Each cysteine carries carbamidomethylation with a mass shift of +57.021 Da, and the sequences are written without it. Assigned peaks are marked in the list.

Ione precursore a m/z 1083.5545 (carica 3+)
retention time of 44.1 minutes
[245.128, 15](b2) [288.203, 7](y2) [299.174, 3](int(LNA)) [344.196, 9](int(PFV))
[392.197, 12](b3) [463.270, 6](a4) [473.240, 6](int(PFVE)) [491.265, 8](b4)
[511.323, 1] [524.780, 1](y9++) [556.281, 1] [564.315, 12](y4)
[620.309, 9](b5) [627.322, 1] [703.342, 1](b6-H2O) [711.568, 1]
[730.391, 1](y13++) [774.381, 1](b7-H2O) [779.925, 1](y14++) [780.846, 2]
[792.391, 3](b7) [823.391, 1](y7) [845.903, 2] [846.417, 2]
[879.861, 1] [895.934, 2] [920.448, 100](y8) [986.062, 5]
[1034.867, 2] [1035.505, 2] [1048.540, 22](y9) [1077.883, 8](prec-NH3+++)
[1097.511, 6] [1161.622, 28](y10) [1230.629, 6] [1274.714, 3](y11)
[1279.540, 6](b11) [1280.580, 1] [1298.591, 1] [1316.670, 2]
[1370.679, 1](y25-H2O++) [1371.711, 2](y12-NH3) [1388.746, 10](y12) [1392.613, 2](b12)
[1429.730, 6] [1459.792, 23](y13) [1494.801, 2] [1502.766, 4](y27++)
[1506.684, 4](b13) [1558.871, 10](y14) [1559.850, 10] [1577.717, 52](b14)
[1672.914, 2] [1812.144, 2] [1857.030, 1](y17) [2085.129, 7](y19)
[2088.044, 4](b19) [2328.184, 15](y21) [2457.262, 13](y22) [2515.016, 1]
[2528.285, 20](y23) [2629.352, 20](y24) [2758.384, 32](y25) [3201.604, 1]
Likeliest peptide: FPFVETAENEDLNAIVANILKPSGDFEIR
Estimated probability: 99%
PTMs: none; Molecular formula: C147H226N36O47; Monoisotopic mass: 3247.6401 Da; Precursor error: +0.5 ppm; Explained intensity: 89%; Precursor neutral mass: 3247.642 Da; Order taken from the database: F1-P2, N9-E10, S23-D25, F26-E27, I28-R29

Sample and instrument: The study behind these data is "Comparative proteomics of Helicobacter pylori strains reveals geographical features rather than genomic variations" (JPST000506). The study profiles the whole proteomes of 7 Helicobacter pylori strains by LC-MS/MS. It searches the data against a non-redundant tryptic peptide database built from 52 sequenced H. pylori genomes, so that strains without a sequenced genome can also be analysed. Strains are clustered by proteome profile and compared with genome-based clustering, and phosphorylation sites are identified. Conditions of this sample: organism: Helicobacter pylori. Cleaved with trypsin.